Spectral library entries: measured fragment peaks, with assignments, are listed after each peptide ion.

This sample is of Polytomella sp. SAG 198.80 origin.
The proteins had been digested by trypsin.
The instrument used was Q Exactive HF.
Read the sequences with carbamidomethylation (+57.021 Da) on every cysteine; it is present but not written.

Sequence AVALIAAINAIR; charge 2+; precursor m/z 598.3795
110.07 / 2
120.08 / 6
129.10 / 4
136.08 / 4
143.12 / 3 a2
147.11 / 2
157.13 / 2 internal-AL-CO
159.09 / 2
169.10 / 2
171.11 / 6 b2
173.13 / 2
175.12 / 5 y1
181.10 / 1
183.15 / 4
185.13 / 2 internal-AL
185.16 / 1
197.13 / 2
199.18 / 2
201.12 / 2
211.14 / 2
228.13 / 1 internal-IN
240.13 / 8
242.15 / 14 b3
244.16 / 5
254.15 / 1
271.18 / 2 y2-NH3
282.18 / 2
284.12 / 1
288.20 / 3 y2
299.17 / 2 internal-AIN
326.22 / 3
327.24 / 3 a4
339.17 / 2
353.18 / 2
355.23 / 6 b4
359.24 / 2 y3
370.20 / 2 internal-AAIN
375.99 / 2
473.28 / 4 y4
527.76 / 4
586.36 / 10 y5
657.40 / 34 y6
728.44 / 100 y7
841.53 / 77 y8
954.61 / 27 y9
984.53 / 10
1025.64 / 22 y10
Confidence in the match: 99%

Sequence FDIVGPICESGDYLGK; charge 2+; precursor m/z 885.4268
120.08 / 3 F immonium
129.10 / 3 y1-H2O
136.08 / 2 Y immonium
147.11 / 2 y1
155.08 / 2 internal-GP
173.13 / 3
175.12 / 4
201.12 / 4 internal-DI-CO
204.13 / 3 y2
213.16 / 2 internal-IV
214.05 / 2
215.14 / 1
226.12 / 1
227.17 / 2
229.12 / 3 internal-DI
233.13 / 1
235.11 / 2 a2
249.09 / 5
263.10 / 13 b2
268.14 / 6
286.14 / 2
315.17 / 2
317.22 / 2 y3
320.12 / 2
352.20 / 2
362.17 / 3
369.22 / 6
371.17 / 2 internal-PIC
376.19 / 12 b3
390.18 / 4
419.19 / 4
444.21 / 2
480.28 / 5 y4
491.22 / 6
525.34 / 3
532.29 / 5 b5
549.16 / 4
595.28 / 24
619.78 / 6 y11 2+
628.33 / 5
652.32 / 10 y6
710.31 / 7
732.40 / 5
739.36 / 16 y7
754.37 / 8 y14 2+
759.29 / 5
819.93 / 41
868.41 / 9 y8
875.46 / 11
919.47 / 6
924.44 / 23
948.46 / 8
963.44 / 8
979.40 / 9
1005.48 / 18
1020.44 / 8
1028.43 / 52 y9
1065.50 / 56
1076.51 / 12
1151.55 / 15
1164.56 / 60
1238.56 / 48 y11
1277.62 / 39
1295.59 / 100 y12
Confidence in the match: 99%

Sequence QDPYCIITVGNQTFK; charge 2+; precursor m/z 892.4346
120.08 / 3 F immonium
129.10 / 5 y1-H2O
136.08 / 4 Y immonium
175.12 / 4
216.10 / 4 a2
226.08 / 3 b2-H2O
228.13 / 3
233.13 / 8 internal-PY-CO
244.09 / 3 b2
256.13 / 3
261.12 / 5 internal-PY
261.16 / 3
262.09 / 3
270.11 / 6
272.17 / 3
278.15 / 3
294.18 / 3 y2
317.22 / 4
324.12 / 7 b3-NH3
327.16 / 7
329.18 / 10
330.14 / 7
341.14 / 3 b3
381.15 / 3
395.23 / 4 y3
416.29 / 3
421.15 / 21 internal-PYC
439.22 / 3 y8-NH3 2+
443.23 / 4
447.22 / 4
459.19 / 6
476.25 / 7
487.18 / 12 b4-NH3
504.20 / 8 b4
511.18 / 4
523.28 / 5 y4
529.18 / 4
534.23 / 5 internal-PYCI
556.20 / 7
575.31 / 6
617.32 / 6
630.27 / 5
635.70 / 6
637.33 / 7 y5
644.27 / 5
647.20 / 5 b5-NH3
647.32 / 7 internal-PYCII
675.33 / 7
685.30 / 6
694.35 / 61 y6
731.33 / 6
764.36 / 10
780.39 / 7
793.40 / 40 y7
877.43 / 57 y8-NH3
894.46 / 100 y8
949.45 / 11
990.50 / 15 y9-NH3
1002.45 / 13
1007.55 / 89 y9
1120.62 / 50 y10
1203.60 / 54
1280.64 / 68 y11
1540.76 / 23 y13
Confidence in the match: 99%

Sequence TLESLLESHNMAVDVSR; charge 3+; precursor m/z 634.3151
110.07 / 2 H immonium
120.08 / 3
129.10 / 3
136.07 / 2
143.12 / 2
171.15 / 4
173.13 / 2 internal-SL-CO
175.12 / 3 y1
187.14 / 32 a2
199.14 / 4
201.12 / 2 internal-SL
215.14 / 10 b2
217.08 / 2 internal-ES
225.10 / 2 internal-SH
243.13 / 3 internal-LE
244.16 / 2
262.15 / 2 y2
312.15 / 7 internal-LES-H2O
326.17 / 2 b3-H2O
330.16 / 6 internal-LES
346.12 / 2
361.22 / 16 y3
385.25 / 3
415.25 / 2
425.24 / 2
441.20 / 2
443.25 / 2
459.21 / 3 y4-NH3
462.19 / 6
476.24 / 12 y4
506.24 / 3 y9-NH3 2+
514.75 / 15 y9 2+
558.26 / 11 y10 2+
569.36 / 2
575.31 / 14 y5
580.38 / 2
604.77 / 4
609.26 / 7
613.78 / 6 y11-H2O 2+
622.78 / 10 y11 2+
629.29 / 3
646.35 / 28 y6
679.32 / 21 y12 2+
709.42 / 17
724.29 / 7
735.86 / 9 y13 2+
744.35 / 7
770.38 / 8 y14-H2O 2+
774.40 / 5
777.38 / 43 y7
779.38 / 19 y14 2+
834.90 / 21 y15-H2O 2+
843.90 / 29 y15 2+
846.48 / 13
849.39 / 8
859.42 / 19
891.43 / 93 y8
954.37 / 13
1028.49 / 52 y9
1067.47 / 11
1115.52 / 100 y10
1226.54 / 17 y11-H2O
1244.56 / 78 y11
1357.65 / 37 y12
Confidence in the match: 99%